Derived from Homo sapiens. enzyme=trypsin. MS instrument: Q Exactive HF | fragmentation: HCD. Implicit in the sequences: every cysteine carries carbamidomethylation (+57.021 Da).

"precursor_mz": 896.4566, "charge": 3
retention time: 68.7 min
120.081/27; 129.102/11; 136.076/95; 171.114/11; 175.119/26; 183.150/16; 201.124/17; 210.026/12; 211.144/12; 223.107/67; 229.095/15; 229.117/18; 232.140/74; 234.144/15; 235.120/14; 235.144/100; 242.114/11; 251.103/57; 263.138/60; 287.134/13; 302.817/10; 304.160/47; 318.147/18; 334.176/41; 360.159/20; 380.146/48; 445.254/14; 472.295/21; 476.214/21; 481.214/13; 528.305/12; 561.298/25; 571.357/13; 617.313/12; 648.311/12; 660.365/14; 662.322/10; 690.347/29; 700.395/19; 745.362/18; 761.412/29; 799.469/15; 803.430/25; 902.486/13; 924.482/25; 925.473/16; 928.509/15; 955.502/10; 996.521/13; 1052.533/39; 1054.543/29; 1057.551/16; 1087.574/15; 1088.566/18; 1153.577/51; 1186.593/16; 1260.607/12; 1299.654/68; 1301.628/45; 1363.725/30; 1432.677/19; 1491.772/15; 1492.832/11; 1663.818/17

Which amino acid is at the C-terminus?
R, that is, arginine.

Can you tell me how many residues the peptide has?
25 residues long.

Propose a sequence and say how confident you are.
  YVAVM(ox)PPHIGDQPLTGAYTVTLDGR - high, 99%

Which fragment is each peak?
136.08: imm. Y, 171.11: int VA, 175.12: y1, 183.15: int PL-CO, 201.12: int TV, 211.14: int PL, 229.12: int LD, 232.14: y2, 235.12: int PH, 235.14: a2, 263.14: b2, 318.15: int AVM(ox), 334.18: b3, 445.25: int PPHI, 561.30: y5, 648.31: int PHIGDQ, 660.37: y6, 761.41: y7, 924.48: y8, 1052.53: y10, 1054.54: y20 2+, 1153.58: y11, 1363.73: y13, 1491.77: y14, 1663.82: y16